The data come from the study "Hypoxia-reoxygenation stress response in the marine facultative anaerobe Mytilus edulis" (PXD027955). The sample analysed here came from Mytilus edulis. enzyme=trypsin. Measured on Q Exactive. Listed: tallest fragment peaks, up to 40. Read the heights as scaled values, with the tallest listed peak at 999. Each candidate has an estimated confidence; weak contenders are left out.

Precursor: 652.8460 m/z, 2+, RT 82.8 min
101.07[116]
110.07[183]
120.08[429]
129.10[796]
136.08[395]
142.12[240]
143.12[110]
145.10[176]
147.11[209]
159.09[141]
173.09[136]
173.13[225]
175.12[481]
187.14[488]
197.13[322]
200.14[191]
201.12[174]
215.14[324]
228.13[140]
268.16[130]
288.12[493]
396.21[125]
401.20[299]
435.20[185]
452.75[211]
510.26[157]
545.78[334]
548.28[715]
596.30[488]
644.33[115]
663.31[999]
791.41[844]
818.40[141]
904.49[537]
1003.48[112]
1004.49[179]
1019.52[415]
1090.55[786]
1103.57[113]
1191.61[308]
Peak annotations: 175.12 y1 +R, 435.20 y3 +ME, 548.28 y4 +I, 663.31 y5 +D, 791.41 y6 +K, 396.21 y6 2+, 904.49 y7 +L, 452.75 y7 2+, 1019.52 y8 +D, 510.26 y8 2+, 1090.55 y9 +A, 545.78 y9 2+, 1191.61 y10 +T, 596.30 y10 2+, 215.14 b2 +IT, 401.20 b4 +AD, 197.13 b2-H2O, 268.16 b3-H2O, 187.14 a2, 644.33 precursor-NH3 2+, 145.10 internal TA-CO, 173.09 internal TA, 288.12 internal TAD
Best match: ITADLKDIMER 0.99
Modified residues: none | Chemical formula: C55H97N15O19S | Theoretical neutral mass: 1303.6806 Da | Error: -2.4 ppm | Intensity explained: 70% | Bonds covered: 9 of 10 | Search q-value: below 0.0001 | Source protein: MFN2 (MEDL_27245, A0A8S3RX23) | Species: Mytilus edulis | Precursor neutral mass: 1303.677 Da